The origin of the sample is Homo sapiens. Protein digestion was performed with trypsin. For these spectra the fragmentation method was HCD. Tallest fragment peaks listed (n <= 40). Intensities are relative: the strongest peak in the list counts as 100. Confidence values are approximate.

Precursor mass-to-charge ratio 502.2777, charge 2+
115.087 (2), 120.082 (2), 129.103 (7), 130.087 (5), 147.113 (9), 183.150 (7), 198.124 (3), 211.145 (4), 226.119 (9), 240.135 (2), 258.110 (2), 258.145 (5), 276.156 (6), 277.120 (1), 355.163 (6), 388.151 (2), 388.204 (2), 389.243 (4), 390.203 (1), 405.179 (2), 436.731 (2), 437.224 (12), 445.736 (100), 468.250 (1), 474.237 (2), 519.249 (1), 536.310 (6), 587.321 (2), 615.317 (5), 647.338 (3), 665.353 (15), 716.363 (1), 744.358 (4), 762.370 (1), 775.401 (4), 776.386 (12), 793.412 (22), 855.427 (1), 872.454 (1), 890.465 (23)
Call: LPQEFLQ[Deamidated]K
Conf.: 99%
Calculated mass: 1002.5386 Da | Share of listed intensity explained: 96% | Cleavages seen: 7 of 7 | Source protein: Cyclin-dependent kinase 18 (CDK18, Q07002) | Measured neutral mass: 1002.541 Da | Order not shown by the fragments: none
Matched peaks: y1 +K = 147.113 | y2 +Q[Deamidated] = 276.156 | y3 +L = 389.243 | y4 +F = 536.310 | y5 +E = 665.353 | y6 +Q = 793.412 | y7 +P = 890.465 | y7(2+) = 445.736 | b2 +LP = 211.145 | b4 +QE = 468.250 | b5 +F = 615.317 | y1-H2O = 129.103 | y1-NH3 = 130.087 | y2-H2O = 258.145 | y5-H2O = 647.338 | y6-H2O = 775.401 | y6-NH3 = 776.386 | y6-H2O(2+) = 388.204 | y7-H2O = 872.454 | y7-H2O(2+) = 436.731 | y7-NH3(2+) = 437.224 | a2 = 183.150 | a5 = 587.321 | int(PQ-CO) = 198.124 | int(PQ) = 226.119 | int(QE) = 258.110 | int(EF) = 277.120 | int(PQE) = 355.163 | int(EFL) = 390.203 | int(QEF) = 405.179 | int(EFLQ[Deamidated]) = 519.249 | int(PQEFLQ[Deamidated]) = 744.358 | immonium F = 120.082